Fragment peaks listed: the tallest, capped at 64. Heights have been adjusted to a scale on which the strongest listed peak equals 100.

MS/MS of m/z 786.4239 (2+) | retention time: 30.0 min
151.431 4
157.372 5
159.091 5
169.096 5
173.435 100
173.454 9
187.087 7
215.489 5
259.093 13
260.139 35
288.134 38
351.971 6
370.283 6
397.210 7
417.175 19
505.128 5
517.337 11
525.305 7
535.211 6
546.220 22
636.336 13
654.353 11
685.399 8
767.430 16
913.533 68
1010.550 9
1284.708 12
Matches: {"TWEEIPALDKELK": "probable, 90%"}
Modified residues: none | Monoisotopic mass: 1570.8243 Da | Mass error: +5.7 ppm | Intensity explained: 54% | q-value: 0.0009 | Protein: Maltose/maltodextrin-binding periplasmic protein (malE, P0AEX9)
Annotated peaks: {"159.09": "Imm-W", "169.10": "internal PA", "259.09": "internal EE", "260.14": "a2", "288.13": "b2", "397.21": "internal PALD", "417.18": "b3", "517.34": "y4", "525.31": "internal PALDK", "546.22": "b4", "913.53": "y8", "1284.71": "y11"}

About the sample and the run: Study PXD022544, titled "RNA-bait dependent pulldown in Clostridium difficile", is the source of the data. Species of origin: Clostridioides difficile 630. Sample details: strain: 630; material: cell lysate; extract: RNA-bait pull-down eluate (streptavidin beads). The peptides come from proteins digested with trypsin. Data were collected with HCD fragmentation on Orbitrap Fusion.